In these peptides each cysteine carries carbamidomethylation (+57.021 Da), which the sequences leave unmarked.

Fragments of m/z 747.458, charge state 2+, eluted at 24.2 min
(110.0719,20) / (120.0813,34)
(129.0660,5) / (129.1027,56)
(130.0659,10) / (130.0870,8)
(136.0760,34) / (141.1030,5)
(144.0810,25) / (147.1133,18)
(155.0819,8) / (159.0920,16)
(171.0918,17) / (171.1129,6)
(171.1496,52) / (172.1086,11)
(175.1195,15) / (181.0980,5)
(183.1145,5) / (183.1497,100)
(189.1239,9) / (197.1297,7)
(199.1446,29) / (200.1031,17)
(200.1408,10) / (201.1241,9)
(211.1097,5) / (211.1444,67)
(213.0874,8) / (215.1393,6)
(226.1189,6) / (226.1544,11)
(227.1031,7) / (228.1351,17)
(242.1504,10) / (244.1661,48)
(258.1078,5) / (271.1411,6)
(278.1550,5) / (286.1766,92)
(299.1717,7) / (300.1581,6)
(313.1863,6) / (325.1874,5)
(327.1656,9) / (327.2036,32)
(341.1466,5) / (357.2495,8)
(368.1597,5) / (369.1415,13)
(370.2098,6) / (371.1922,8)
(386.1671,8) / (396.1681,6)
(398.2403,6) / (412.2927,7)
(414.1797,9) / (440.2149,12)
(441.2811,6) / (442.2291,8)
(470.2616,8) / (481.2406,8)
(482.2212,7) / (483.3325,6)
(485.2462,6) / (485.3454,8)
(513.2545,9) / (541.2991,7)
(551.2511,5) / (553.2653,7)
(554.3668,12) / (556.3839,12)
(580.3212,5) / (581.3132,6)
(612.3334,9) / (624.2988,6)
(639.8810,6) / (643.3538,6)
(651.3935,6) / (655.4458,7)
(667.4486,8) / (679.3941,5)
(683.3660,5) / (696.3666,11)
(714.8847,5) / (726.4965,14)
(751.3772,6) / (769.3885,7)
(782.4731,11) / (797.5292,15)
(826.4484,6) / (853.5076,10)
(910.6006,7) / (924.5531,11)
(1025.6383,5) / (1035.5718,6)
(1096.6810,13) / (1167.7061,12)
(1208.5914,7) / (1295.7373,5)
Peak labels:
129.10 y1-H2O+
130.09 y1-NH3+
147.11 y1+
171.15 a2+
199.14 b2+
226.15 y2-H2O+
242.15 internal-AAV
244.17 y2+
258.11 internal-AAD
271.14 internal-QAA
299.17 internal-VQA
300.16 internal-ADL
313.19 internal-AAVA
327.20 b3+
357.25 y3+
370.21 internal-VQAA
371.19 internal-AADL
386.17 internal-QAAD
398.24 b4+
412.29 internal-VAKL
485.35 y4+
556.38 y5+
639.88 y13-NH3++
655.45 y6+
797.53 y8+
1025.64 y10+
1096.68 y11+
1167.71 y12+
Putative peptide: VVQAADLAAVAKLPK [99%]
Theoretical neutral mass: 1492.8977 Da; Observed mass: 1492.901 Da

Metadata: Sample: Nitrospira moscoviensis. Experimental condition: strain: M-1; genome: NZ_CP011801.1; material: cells; medium: NOB mineral salts medium with nitrite; setting: membrane bioreactor, steady state; extract: membrane protein fraction (DDM solubilised). Enzymatic digestion was performed using trypsin. The instrument used was Q Exactive.